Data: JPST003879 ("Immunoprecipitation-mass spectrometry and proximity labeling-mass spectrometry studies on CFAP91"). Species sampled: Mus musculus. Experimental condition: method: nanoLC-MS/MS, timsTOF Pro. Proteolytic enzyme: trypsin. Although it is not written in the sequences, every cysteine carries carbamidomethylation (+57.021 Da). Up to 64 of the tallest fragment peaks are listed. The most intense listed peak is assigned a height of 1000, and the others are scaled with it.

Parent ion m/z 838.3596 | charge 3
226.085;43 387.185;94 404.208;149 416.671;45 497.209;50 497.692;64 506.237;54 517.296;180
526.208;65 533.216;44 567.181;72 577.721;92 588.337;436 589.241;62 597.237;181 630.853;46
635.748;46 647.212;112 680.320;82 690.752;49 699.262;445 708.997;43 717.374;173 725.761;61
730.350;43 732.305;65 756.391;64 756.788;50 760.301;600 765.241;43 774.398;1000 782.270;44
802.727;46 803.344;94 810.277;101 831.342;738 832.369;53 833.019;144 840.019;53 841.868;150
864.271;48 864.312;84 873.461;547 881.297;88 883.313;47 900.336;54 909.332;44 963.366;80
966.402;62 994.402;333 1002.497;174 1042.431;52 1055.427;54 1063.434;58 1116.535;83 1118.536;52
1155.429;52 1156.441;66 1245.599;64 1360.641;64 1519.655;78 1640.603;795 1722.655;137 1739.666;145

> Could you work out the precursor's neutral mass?
M = (m/z − 1.00728) × 3 = 2512.057 Da.

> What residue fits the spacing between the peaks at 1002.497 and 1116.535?
That is a gap of 114.038, so it matches asparagine (N) (residue mass 114.043).

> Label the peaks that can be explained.
404.208 is y3+ +QEK, 517.296 is y4+ +I, 588.337 is y5+ +A, 717.374 is y6+ +E, 774.398 is y7+ +G, 873.461 is y8+ +V, 1002.497 is y9+ +E, 1116.535 is y10+ +N, 1245.599 is y11+ +E, 680.320 is y12++ +N, 1519.655 is y13+ +C, 841.868 is y14++ +Y, 526.208 is b4+, 597.237 is b5+ +A, 760.301 is b6+ +Y, 831.342 is b7+ +A, 994.402 is b8+ +Y, 577.721 is b9++ +C, 699.262 is b11++ +NE, 1640.603 is b13+ +NE, 1739.666 is b14+ +V, 963.366 is b16++ +GE, 1055.427 is b18++ +AI, 387.185 is y3-NH3+, 756.391 is y7-H2O+, 690.752 is b11-NH3++, 1722.655 is b14-NH3+, 732.305 is a6+, 803.344 is a7+, 966.402 is a8+, 832.369 is precursor-H2O+++, 567.181 is internal YCNE

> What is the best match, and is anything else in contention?
#1 HIDCAYAYCNENEVGEAIQEK [0.99]

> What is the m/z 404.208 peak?
The m/z 404.208 peak is y3+, meaning the last 3 residues (QEK), charge 1+.

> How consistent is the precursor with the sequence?
The calculated m/z comes out at 838.3618, for an error of -2.6 ppm.

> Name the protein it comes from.
Aldose reductase-related protein 2 (Akr1b8, P45377), residues 42 to 62.